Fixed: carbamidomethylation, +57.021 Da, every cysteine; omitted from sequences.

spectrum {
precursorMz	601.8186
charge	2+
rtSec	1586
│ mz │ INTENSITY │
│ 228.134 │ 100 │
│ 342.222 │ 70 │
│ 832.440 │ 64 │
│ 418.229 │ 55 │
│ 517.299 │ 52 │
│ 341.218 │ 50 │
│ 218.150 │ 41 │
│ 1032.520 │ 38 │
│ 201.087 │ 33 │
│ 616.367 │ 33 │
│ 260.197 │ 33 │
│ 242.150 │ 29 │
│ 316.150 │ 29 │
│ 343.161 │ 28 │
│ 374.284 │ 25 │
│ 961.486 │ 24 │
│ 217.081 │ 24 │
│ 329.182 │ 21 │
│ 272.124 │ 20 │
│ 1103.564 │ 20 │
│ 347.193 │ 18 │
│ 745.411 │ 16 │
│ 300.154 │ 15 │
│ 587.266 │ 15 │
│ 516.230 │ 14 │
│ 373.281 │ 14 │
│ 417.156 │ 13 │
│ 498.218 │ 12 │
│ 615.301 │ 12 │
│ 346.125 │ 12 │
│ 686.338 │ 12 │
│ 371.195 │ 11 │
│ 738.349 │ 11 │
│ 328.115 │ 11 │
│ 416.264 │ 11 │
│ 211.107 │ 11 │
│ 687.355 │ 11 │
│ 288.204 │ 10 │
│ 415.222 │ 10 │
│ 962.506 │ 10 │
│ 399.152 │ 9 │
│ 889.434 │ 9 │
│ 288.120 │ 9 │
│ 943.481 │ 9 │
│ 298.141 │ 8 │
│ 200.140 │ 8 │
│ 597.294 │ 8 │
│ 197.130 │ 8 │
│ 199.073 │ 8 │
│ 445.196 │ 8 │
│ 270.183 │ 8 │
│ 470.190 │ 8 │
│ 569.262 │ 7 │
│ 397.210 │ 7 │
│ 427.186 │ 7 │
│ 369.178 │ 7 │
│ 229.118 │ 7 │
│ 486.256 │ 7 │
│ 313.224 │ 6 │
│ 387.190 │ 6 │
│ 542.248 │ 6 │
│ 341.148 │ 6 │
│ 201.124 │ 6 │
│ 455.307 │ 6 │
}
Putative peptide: VAAESEVVAEAK (0.99)
PTMs: none
Chemical formula: C51H87N13O20
Intensity explained: 50%
Source protein: Uncharacterized protein (LMXM_36_5100, E9ATU4)
Protein positions: 915-926
Measured neutral mass: 1201.623 Da
Stretches of unproven order: A11-K12
Fragment ions: {"y2": 218.150, "y3": 347.193, "y4": 418.229, "y5": 517.299, "y6": 616.367, "y7": 745.411, "y8": 832.440, "y9": 961.486, "y10": 1032.520, "y11": 1103.564, "b3": 242.150, "b4": 371.195, "b6": 587.266, "b7": 686.338, "y2-H2O": 200.140, "y2-NH3": 201.124, "y3-H2O": 329.182, "y9-H2O": 943.481, "b6-H2O": 569.262, "int. VVA": 270.183, "int. AAE": 272.124, "int. AES": 288.120, "int. SEV-H2O": 298.141, "int. VAE": 300.154, "int. SEV": 316.150, "int. ESE-H2O": 328.115, "int. ESE": 346.125, "int. SEVV": 415.222, "int. ESEV": 445.196}

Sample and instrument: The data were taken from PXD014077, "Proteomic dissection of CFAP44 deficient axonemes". The sample under study is from Leishmania mexicana MHOM/GT/2001/U1103. Protease for the digest: trypsin. Data were collected with HCD fragmentation on Q Exactive.